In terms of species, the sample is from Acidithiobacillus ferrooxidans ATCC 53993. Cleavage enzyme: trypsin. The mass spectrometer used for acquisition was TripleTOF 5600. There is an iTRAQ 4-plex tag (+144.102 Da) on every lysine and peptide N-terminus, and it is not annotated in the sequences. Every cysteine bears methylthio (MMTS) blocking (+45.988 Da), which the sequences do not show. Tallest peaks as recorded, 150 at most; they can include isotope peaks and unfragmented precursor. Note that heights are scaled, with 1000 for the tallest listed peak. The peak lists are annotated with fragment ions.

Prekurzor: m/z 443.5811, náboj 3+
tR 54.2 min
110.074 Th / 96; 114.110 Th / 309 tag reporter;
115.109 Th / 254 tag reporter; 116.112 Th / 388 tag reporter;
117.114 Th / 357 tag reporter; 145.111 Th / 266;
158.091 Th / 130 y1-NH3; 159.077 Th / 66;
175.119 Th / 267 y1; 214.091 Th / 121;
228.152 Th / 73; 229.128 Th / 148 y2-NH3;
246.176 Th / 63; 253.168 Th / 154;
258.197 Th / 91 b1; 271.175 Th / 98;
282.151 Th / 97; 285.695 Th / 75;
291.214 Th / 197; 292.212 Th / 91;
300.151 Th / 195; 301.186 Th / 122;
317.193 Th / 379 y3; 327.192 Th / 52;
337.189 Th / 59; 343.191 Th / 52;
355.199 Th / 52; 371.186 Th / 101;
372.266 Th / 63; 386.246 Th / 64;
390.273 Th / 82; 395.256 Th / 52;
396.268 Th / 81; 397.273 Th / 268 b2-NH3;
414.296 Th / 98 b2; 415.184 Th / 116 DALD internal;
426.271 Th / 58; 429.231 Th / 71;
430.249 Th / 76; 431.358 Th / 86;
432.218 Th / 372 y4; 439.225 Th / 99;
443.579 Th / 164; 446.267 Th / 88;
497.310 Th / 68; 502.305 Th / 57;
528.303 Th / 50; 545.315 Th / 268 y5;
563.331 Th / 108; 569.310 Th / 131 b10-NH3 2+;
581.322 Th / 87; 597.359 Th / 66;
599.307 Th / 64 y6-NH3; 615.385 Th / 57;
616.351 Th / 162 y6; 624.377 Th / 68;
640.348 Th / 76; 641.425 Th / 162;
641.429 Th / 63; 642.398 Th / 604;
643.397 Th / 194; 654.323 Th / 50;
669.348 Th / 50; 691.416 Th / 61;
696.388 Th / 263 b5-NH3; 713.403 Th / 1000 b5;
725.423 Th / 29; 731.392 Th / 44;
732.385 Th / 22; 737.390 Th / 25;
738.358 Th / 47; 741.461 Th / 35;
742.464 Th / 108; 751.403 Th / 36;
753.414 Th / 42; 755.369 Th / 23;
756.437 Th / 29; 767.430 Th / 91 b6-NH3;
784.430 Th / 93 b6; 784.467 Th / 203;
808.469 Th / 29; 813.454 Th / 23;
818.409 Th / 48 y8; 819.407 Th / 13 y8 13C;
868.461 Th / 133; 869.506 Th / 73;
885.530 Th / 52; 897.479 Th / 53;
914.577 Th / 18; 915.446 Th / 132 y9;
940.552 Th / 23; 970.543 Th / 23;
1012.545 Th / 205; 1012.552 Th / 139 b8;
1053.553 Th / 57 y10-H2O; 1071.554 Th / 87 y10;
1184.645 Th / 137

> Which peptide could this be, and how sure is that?
1. IRPSDALDAAR | very strong, 99%

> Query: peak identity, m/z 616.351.
Identity of m/z 616.351: y6 - the last 6 residues (ALDAAR), charge 1+.

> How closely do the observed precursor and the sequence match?
Compared with the calculated m/z (443.5849), the error amounts to -8.7 ppm.

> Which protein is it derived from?
Tol-Pal system protein TolQ (tolQ, A0A2W1K160), residues 106 to 116.

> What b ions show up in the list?
b1, b2, b5, b6 and b8.